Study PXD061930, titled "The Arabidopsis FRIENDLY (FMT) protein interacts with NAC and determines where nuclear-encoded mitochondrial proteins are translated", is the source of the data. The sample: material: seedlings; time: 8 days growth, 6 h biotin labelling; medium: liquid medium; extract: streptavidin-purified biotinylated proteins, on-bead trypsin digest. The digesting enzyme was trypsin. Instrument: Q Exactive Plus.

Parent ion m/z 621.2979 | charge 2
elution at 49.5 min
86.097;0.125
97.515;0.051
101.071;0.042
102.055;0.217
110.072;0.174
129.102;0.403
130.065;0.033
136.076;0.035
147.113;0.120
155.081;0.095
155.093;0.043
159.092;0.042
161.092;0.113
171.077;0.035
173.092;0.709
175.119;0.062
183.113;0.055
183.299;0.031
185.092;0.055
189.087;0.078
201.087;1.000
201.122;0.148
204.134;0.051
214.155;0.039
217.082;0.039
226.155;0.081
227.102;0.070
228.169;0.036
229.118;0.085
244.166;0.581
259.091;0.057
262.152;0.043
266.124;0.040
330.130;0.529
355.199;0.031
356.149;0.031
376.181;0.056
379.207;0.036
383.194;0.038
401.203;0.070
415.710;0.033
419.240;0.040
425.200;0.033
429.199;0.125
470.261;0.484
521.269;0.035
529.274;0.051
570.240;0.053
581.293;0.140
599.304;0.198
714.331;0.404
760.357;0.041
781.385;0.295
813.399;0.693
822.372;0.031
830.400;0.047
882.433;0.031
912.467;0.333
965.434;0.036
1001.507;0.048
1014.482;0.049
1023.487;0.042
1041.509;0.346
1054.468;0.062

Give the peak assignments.
147.113 is y1; 244.166 is y2; 470.261 is y4; 599.304 is y5; 714.331 is y6; 813.399 is y7; 912.467 is y8; 1041.509 is y9; 201.087 is b2; 330.130 is b3; 429.199 is b4; 129.102 is y1-H2O; 226.155 is y2-H2O; 355.199 is y3-H2O; 581.293 is y5-H2O; 173.092 is a2; 401.203 is a4; 201.122 is internal-EV-CO; 227.102 is internal-EP; 229.118 is internal-EV; 259.091 is internal-EE; 102.055 is imm(E)

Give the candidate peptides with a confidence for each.
AEEVVDEPEPK (prob. 0.99)

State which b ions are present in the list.
b2, b3 and b4.

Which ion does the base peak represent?
At m/z 201.087: b2, corresponding to the first 2 residues (AE), charge 1+.

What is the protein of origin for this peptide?
(thale cress) hypothetical protein (At2g21270, A0A5S9WZU6), residues 205 to 215 (shared; other genes: 1).